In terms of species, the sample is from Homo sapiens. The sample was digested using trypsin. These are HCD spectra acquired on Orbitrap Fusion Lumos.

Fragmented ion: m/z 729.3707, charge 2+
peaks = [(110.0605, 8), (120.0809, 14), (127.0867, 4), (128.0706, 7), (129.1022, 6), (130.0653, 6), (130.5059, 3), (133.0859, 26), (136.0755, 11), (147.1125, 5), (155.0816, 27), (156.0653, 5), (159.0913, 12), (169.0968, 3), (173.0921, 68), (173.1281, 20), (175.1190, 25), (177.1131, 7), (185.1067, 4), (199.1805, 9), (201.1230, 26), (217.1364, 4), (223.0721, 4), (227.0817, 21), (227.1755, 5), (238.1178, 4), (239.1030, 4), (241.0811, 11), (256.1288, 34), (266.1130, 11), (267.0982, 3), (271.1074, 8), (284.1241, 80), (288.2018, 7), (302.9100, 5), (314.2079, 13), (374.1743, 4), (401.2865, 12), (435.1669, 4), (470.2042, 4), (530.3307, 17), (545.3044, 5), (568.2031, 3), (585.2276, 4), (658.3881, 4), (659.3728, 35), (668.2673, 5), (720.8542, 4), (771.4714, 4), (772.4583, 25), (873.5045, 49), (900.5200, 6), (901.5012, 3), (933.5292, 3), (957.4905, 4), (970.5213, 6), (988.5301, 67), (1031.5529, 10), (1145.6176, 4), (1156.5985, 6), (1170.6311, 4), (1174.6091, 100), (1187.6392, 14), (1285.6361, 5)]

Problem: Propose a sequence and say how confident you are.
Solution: (+26)-EQWDTIEELIR (prob. 90%)

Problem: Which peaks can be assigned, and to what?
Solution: {"1174.6091": "y9", "284.1241": "b2", "988.5301": "y8", "873.5045": "y7", "659.3728": "y5", "256.1288": "a2", "175.1190": "y1", "772.4583": "y6", "530.3307": "y4", "159.0913": "W immonium", "401.2865": "y3", "266.1130": "b2-H2O", "199.1805": "int. LI-CO", "288.2018": "y2", "128.0706": "a1", "1156.5985": "y9-H2O", "970.5213": "y8-H2O", "227.1755": "int. LI", "668.2673": "b5-H2O", "156.0653": "b1", "1285.6361": "y10-NH3", "585.2276": "b4", "470.2042": "b3", "720.8542": "precursor-NH3^2+", "267.0982": "b2-NH3", "568.2031": "b4-NH3"}

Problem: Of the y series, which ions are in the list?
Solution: y1, y2, y3, y4, y5, y6, y7, y8 and y9.

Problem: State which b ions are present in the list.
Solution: b1, b2, b3 and b4.